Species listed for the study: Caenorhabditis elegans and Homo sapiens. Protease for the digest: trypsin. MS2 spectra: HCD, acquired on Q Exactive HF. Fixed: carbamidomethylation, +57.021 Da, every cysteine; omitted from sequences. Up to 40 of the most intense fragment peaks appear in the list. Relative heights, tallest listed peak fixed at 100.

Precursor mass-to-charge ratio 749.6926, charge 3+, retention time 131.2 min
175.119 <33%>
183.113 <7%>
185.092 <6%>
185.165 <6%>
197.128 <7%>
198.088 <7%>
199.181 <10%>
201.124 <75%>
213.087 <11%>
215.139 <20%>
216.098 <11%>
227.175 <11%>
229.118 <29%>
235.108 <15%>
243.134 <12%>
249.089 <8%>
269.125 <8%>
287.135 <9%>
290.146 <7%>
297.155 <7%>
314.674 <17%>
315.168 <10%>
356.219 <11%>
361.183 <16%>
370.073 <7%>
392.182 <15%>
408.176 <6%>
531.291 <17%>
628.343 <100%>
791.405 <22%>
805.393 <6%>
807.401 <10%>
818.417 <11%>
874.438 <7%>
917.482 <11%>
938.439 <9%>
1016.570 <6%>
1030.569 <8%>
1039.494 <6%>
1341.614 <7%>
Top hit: no reliable match